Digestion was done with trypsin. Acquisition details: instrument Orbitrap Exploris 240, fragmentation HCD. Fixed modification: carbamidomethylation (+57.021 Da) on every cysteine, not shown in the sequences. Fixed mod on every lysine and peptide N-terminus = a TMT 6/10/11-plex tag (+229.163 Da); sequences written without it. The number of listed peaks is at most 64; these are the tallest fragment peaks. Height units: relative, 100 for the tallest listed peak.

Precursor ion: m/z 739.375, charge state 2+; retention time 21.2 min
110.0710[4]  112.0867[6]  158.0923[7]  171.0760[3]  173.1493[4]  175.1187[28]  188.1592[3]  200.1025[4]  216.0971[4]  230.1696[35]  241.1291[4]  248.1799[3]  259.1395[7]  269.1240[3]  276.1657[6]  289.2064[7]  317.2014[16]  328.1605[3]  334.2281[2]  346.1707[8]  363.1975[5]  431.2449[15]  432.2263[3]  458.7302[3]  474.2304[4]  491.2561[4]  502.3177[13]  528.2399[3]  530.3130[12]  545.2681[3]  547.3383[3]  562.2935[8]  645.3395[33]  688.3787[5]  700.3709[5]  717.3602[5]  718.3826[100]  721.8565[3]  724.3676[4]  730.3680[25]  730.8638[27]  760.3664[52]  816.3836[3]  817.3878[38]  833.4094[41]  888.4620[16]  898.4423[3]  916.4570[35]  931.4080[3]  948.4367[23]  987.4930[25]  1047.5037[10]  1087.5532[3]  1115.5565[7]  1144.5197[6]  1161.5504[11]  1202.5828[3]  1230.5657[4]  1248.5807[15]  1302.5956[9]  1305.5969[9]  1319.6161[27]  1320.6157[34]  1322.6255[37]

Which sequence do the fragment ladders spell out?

The precursor ion at m/z 739.375 carries charge 2+, so its neutral mass is 1476.735 Da.

y series, C-terminal residue first, counted from water plus a proton (19.018):
y1 175.1187: +156.1009 = R
y2 276.1657: +101.0470 = T
y3 363.1975: +87.0318 = S
y4 491.2561: +128.0586 = Q
y5 562.2935: +71.0374 = A
y(n) 718.3826: +156.0891 = possibly R, or G + V (order not shown)
y(n) 833.4094: +115.0268 = D
y(n) 948.4367: +115.0273 = perhaps D
y(n) 1047.5037: +99.0670 = V
y(n) 1161.5504: +114.0467 = N
MH+ exceeds the last y ion by 316.19, corresponding to S with the terminal +229.16

Start at 1.007 (a proton) and follow the b series from the N-terminus:
b1 317.2014: +316.1941 = S with the terminal +229.16
b2 431.2449: +114.0435 = N
b3 530.3130: +99.0681 = V
b4 645.3395: +115.0265 = perhaps D
b5 760.3664: +115.0269 = D
b6 817.3878: +57.0214 = G
b7 916.4570: +99.0692 = V
b8 987.4930: +71.0360 = A
b9 1115.5565: +128.0635 = Q
b10 1202.5828: +87.0263 = S
Delta mass, final b ion to full peptide (MH+ minus water): 257.15 = possibly R + T (order not shown)

That gives SNV[115.0265]DGVAQSTR; these steps do not settle the rest.

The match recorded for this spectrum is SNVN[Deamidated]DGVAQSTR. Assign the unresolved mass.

N[Deamidated] weighs 115.027, for the gap of 115.0265.
Total: 1476.737 Da calculated, 1476.735 Da from the precursor.

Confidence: 0.99
Ion assignments: 112.0867 [imm. R-NH3]; 158.0923 [y1-NH3]; 175.1187 [y1]; 200.1025 [int AQ]; 216.0971 [int QS]; 230.1696 [whole tag]; 259.1395 [y2-NH3]; 276.1657 [y2]; 289.2064 [a1]; 317.2014 [b1]; 346.1707 [y3-NH3]; 363.1975 [y3]; 431.2449 [b2]; 474.2304 [y4-NH3]; 491.2561 [y4]; 502.3177 [a3]; 530.3130 [b3]; 545.2681 [y5-NH3]; 562.2935 [y5]; 645.3395 [b4]; 700.3709 [y7-H2O]; 718.3826 [y7]; 730.3680 [precursor-H2O^2+]; 730.8638 [precursor-NH3^2+]; 760.3664 [b5]; 816.3836 [y8-NH3]; 817.3878 [b6]; 833.4094 [y8]; 888.4620 [a7]; 898.4423 [b7-H2O]; 916.4570 [b7]; 931.4080 [y9-NH3]; 948.4367 [y9]; 987.4930 [b8]; 1047.5037 [y10]; 1087.5532 [a9]; 1115.5565 [b9]; 1144.5197 [y11-NH3]; 1161.5504 [y11]; 1202.5828 [b10]